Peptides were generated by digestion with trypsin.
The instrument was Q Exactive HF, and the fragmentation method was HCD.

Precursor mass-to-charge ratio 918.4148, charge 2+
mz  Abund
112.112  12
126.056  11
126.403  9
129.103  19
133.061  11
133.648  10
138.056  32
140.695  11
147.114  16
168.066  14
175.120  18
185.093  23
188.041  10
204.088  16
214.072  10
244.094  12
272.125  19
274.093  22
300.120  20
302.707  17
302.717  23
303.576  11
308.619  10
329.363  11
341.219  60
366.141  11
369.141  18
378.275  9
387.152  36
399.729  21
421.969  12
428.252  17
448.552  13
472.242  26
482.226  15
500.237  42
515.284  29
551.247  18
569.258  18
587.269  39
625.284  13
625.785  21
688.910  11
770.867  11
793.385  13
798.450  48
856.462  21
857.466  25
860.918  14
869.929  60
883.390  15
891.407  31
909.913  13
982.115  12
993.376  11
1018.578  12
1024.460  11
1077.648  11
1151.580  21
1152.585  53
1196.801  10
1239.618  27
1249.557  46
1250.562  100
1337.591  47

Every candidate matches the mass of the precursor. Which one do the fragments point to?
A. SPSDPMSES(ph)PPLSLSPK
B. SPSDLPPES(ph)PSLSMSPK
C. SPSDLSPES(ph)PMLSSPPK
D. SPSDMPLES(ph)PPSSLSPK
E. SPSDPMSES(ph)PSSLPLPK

The answer is C.

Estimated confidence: high, 99%
Explained peaks: y1 = 147.114; y3 = 341.219; y4 = 428.252; y5 = 515.284; y8 = 856.462; y11 = 1249.557; y11^2 = 625.284; b2 = 185.093; b3 = 272.125; b4 = 387.152; b5 = 500.237; b6 = 587.269; y1-H2O = 129.103; y11-H3PO4 = 1151.580; b4-H2O = 369.141; b5-H2O = 482.226; b6-H2O = 569.258; a5 = 472.242; int. PSD = 300.120